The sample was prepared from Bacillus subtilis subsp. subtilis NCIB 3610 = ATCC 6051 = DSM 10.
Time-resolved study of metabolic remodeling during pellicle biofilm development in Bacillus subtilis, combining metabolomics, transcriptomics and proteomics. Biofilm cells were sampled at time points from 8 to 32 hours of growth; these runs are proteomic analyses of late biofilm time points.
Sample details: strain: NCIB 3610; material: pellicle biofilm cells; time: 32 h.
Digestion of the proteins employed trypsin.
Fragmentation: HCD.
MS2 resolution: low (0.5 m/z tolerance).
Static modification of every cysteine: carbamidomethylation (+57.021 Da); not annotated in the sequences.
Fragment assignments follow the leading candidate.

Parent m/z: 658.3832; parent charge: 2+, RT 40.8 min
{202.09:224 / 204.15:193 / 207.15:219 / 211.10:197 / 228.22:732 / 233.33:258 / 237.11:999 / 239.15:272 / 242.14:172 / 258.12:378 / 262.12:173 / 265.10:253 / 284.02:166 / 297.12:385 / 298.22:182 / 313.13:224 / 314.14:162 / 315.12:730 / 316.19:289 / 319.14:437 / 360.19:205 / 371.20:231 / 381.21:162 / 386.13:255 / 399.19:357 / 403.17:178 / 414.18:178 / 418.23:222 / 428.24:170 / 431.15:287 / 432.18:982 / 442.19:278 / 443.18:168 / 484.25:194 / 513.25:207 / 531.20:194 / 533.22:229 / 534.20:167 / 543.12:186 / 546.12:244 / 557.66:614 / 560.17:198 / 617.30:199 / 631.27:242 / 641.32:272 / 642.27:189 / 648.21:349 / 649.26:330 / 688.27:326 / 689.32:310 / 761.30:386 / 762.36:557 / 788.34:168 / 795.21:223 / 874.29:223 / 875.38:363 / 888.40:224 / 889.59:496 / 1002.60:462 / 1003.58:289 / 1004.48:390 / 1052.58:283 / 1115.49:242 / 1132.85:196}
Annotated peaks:
| m/z | ion |
|---|---|
| 204.15 | y(2)+ +GK |
| 360.19 | y(4)+ +GV |
| 560.17 | y(6)+ +TV |
| 617.30 | y(7)+ +G |
| 688.27 | y(8)+ +A |
| 888.40 | y(10)+ +TV |
| 202.09 | b(2)+ +NS |
| 315.12 | b(3)+ +I |
| 428.24 | b(4)+ +I |
| 442.19 | y(5)-NH3+ |
| 297.12 | b(3)-H2O+ |
Peptide matches:
* NSIITVAGTVGVGK, probability 0.99
Mods: none
Precursor error: +0.9 ppm
Matched intensity: 16%
Bond coverage: 8 of 13
Source protein: Deoxyadenosine/deoxycytidine kinase (dck, P37529)
Residues: 9-22
Observed mass: 1314.752 Da
Stretches of unproven order: N1-S2, T5-V6, T9-V10, G11-V12, G13-K14